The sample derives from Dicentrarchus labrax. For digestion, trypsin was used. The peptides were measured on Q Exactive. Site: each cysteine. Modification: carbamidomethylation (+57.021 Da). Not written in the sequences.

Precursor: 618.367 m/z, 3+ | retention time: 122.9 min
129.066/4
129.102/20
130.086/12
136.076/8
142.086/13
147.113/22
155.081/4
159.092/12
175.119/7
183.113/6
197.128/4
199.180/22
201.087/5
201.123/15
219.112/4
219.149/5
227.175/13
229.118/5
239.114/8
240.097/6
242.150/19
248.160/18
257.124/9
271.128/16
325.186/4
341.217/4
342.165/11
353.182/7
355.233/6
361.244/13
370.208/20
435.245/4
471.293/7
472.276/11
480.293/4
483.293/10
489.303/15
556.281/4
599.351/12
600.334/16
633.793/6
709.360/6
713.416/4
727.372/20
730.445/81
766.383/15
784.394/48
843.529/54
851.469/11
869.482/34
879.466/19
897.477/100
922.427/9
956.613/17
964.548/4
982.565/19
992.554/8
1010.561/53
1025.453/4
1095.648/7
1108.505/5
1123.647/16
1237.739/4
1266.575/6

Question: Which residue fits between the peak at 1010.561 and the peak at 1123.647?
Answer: Gap: 113.086 | Match: leucine or isoleucine (L/I) | Residue mass: 113.084

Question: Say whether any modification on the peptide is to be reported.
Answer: Modifications to report: none.

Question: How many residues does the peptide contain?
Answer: It has 16 residues.

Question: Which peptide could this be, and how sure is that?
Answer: EVIRNDGLLLLQQLTK 0.99

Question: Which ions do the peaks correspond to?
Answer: {"y1-H2O": 129.102, "y1-NH3": 130.086, "y1": 147.113, "int. LL-CO": 199.180, "a2": 201.123, "int. LL": 227.175, "b2": 229.118, "int. LQ": 242.150, "y2": 248.160, "int. QQ": 257.124, "int. LLQ": 355.233, "y3": 361.244, "int. LQQ": 370.208, "y4-H2O": 471.293, "y4-NH3": 472.276, "b4-H2O": 480.293, "int. LLQQ": 483.293, "y4": 489.303, "y5-H2O": 599.351, "y5-NH3": 600.334, "b6-H2O": 709.360, "y6-NH3": 713.416, "b6": 727.372, "y6": 730.445, "b7-H2O": 766.383, "b7": 784.394, "y7": 843.529, "a8": 869.482, "b8-H2O": 879.466, "b8": 897.477, "y8": 956.613, "a9": 982.565, "b9-H2O": 992.554, "b9": 1010.561, "a10": 1095.648, "b10": 1123.647}

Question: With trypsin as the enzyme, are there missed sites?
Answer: The chain stayed uncut after R4, which makes 1.

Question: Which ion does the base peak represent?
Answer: Ion b8 is the peak at m/z 897.477: the first 8 residues (EVIRNDGL), charge 1+.